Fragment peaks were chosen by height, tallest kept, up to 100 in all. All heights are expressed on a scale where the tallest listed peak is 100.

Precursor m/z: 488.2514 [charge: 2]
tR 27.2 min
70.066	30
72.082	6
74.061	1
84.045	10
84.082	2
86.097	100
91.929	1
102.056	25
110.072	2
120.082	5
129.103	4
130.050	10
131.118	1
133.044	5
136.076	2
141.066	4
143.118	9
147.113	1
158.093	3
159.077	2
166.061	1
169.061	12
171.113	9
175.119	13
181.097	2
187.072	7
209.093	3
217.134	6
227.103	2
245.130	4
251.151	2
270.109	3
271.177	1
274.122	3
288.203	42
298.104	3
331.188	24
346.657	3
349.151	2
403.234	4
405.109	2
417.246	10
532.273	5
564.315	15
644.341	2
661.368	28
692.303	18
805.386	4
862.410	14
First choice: LGLC(+57.02)EDLR, probability 99%
Modifications: carbamidomethylation on C4
Molecular formula: C40H70N12O14S
Calculated monoisotopic mass: 974.4855 Da
Precursor mass error: +2.8 ppm
Explained intensity: 58%
From protein: Integrin beta-4 (Itgb4, A2A863)
Position in protein: 625-632
Peaks accounted for:
m/z 84.045: Imm-E-H2O
m/z 86.097: Imm-L/I
m/z 102.056: Imm-E
m/z 133.044: Imm-C(cam)
m/z 143.118: a2
m/z 158.093: y1-NH3
m/z 171.113: b2
m/z 175.119: y1
m/z 271.177: y2-NH3
m/z 274.122: int. LC(+57.02)
m/z 288.203: y2
m/z 346.657: y5++
m/z 403.234: y3
m/z 405.109: int. C(+57.02)ED
m/z 532.273: y4
m/z 692.303: y5
m/z 805.386: y6
m/z 862.410: y7

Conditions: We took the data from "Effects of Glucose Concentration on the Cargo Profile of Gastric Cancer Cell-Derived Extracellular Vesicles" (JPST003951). Sample source (organism): Mus musculus. EVs isolated from conditioned media of GAN-KP cells; proteins analysed by LC-MS/MS on a Q Exactive and searched against SwissProt Mus musculus. Recorded for this sample: strain: GAN-KP gastric cancer cells; material: extracellular vesicles from conditioned medium. The sample was digested using trypsin. Acquisition instrument: Q Exactive.